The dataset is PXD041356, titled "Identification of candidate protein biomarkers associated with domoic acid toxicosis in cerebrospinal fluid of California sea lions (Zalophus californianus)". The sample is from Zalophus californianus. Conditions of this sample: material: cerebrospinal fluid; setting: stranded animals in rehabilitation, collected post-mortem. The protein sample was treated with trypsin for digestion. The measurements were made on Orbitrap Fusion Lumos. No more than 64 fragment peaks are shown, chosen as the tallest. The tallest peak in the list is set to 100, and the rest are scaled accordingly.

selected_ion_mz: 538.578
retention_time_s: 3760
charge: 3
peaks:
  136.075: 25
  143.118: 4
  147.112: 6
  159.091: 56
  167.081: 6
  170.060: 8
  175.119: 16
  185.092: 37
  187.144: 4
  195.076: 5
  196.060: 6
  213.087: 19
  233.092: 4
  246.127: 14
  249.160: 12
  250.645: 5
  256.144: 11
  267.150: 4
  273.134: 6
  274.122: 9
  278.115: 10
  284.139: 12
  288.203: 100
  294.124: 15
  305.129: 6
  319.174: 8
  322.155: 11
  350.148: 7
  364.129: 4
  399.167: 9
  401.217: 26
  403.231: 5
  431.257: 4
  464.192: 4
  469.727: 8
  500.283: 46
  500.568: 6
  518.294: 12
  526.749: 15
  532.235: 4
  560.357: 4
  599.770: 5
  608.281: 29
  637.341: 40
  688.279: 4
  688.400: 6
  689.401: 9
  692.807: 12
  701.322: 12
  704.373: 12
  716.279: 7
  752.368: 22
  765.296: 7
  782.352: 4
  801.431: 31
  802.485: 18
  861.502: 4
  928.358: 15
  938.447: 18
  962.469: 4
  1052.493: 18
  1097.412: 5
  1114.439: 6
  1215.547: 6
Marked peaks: 175.119 [y1]; 288.203 [y2]; 403.231 [y3]; 500.283 [y4]; 250.645 [y4^2]; 637.341 [y5]; 319.174 [y5^2]; 752.368 [y6]; 938.447 [y7]; 469.727 [y7^2]; 1052.493 [y8]; 526.749 [y8^2]; 1215.547 [y9]; 608.281 [y9^2]; 701.322 [y10^2]; 213.087 [b2]; 399.167 [b3]; 1114.439 [b8]; 599.770 [y9-NH3^2]; 692.807 [y10-NH3^2]; 195.076 [b2-H2O]; 1097.412 [b8-NH3]; 185.092 [a2]; 256.144 [int PW-CO]; 278.115 [int YN]; 284.139 [int PW]; 322.155 [int WY-CO]; 350.148 [int WY]; 464.192 [int WYN]; 136.075 [imm Y]; 159.091 [imm W]
Candidate sequences:
#1 DPWYNWDHPDLR (0.99)
Calculated monoisotopic mass: 1612.7059 Da
Bonds covered: 10 of 11
Protein match: NADH dehydrogenase [ubiquinone] 1 beta subcomplex subunit 8, mitochondrial (NDUFB8, A0A6J2D7H0)
Taxon: Zalophus californianus
Measured neutral mass: 1612.712 Da